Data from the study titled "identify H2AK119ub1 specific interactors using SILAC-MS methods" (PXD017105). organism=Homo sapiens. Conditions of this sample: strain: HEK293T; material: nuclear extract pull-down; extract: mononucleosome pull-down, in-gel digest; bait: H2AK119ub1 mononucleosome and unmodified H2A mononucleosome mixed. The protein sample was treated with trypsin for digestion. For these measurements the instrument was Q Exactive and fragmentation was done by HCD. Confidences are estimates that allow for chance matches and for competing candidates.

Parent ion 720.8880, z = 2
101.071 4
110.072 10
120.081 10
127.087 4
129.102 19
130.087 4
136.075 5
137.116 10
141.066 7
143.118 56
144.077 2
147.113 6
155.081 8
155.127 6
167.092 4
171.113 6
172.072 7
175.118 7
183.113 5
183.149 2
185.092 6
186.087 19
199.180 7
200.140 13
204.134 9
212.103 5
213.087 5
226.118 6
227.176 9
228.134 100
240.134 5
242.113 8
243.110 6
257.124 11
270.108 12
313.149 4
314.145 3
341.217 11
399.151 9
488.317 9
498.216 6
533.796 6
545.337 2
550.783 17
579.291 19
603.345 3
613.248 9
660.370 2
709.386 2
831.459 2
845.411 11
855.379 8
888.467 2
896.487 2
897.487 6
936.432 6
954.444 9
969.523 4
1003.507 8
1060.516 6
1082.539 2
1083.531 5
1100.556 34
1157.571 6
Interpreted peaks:
y1 147.113
y4 488.317
y5 603.345
y7 831.459
y9 1003.507
y10 1100.556
y10²⁺ 550.783
b1 171.113
b2 228.134
b3 341.217
y1-H2O 129.102
y1-NH3 130.087
y10-H2O 1082.539
y10-NH3 1083.531
a1 143.118
a2 200.140
internal PG-CO 127.087
internal PG 155.081
internal PGD 270.108
internal PGDE 399.151
internal PGDEV 498.216
internal PGDEVD 613.248
Best match: (+57.02)-LGLPGDEVDNKVK
Reliability: 0.85
Formula: C62H105N17O22
Calculated monoisotopic mass: 1439.7620 Da
Error: -0.4 ppm
Explained intensity: 55%
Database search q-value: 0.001
Protein: DNA-dependent protein kinase catalytic subunit (PRKDC, P78527)
Residues: 2705-2717
Species: Homo sapiens
Neutral mass: 1439.761 Da
Order taken from the database: G5-D6, E7-V8, N10-V12